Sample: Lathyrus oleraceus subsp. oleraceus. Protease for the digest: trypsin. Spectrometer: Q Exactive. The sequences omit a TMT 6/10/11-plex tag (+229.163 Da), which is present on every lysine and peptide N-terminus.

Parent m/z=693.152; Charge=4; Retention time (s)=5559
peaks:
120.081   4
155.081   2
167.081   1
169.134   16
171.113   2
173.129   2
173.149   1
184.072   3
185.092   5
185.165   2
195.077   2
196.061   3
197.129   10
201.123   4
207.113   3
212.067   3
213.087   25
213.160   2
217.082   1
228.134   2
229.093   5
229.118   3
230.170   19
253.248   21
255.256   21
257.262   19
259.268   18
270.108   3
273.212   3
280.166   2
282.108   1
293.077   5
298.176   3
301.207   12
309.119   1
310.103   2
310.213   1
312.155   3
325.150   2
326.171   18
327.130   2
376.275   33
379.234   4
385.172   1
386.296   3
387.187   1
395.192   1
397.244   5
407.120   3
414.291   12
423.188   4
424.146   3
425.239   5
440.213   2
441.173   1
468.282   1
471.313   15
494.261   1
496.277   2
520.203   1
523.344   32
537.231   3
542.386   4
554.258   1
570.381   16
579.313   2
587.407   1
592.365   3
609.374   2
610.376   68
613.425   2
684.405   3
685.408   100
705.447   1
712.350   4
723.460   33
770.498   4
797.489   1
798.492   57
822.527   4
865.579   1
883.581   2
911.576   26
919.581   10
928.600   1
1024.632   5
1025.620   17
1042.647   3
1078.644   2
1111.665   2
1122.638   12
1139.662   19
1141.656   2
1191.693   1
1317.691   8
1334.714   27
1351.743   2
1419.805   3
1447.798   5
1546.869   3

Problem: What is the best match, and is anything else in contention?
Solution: AIGVDLLNNPDLVATDPVISFK
Match confidence: secure

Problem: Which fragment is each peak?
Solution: 120.081 [F immonium]; 169.134 [int. PV-CO]; 171.113 [int. IG]; 173.129 [int. IS-CO]; 185.092 [int. PD-CO]; 185.165 [int. LV-CO]; 197.129 [int. PV]; 201.123 [int. IS]; 213.087 [int. PD]; 213.160 [int. LV]; 217.082 [int. TD]; 228.134 [int. LN]; 229.093 [int. NN]; 229.118 [int. DL]; 230.170 [cleaved tag]; 273.212 [a1]; 301.207 [b1]; 310.213 [int. PVI]; 312.155 [int. DPV]; 326.171 [int. PDL]; 327.130 [int. NPD]; 376.275 [y1]; 385.172 [int. ATDP]; 386.296 [a2]; 387.187 [int. VATD]; 397.244 [int. PVIS]; 414.291 [b2]; 425.239 [int. PDLV]; 440.213 [int. NPDL]; 441.173 [int. NNPD]; 471.313 [b3]; 496.277 [int. PDLVA]; 523.344 [y2]; 542.386 [a4]; 570.381 [b4]; 592.365 [y3-H2O]; 610.376 [y3]; 685.408 [b5]; 705.447 [y4-H2O]; 723.460 [y4]; 770.498 [a6]; 798.492 [b6]; 822.527 [y5]; 883.581 [a7]; 911.576 [b7]; 919.581 [y6]; 1025.620 [b8]; 1111.665 [a9]; 1122.638 [b9-NH3]; 1139.662 [b9]; 1334.714 [b11-NH3]; 1351.743 [b11]; 1447.798 [b12-NH3]; 1546.869 [b13-NH3]

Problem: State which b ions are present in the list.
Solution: b1, b2, b3, b4, b5, b6, b7, b8, b9 and b11.

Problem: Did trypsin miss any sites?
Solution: None were missed.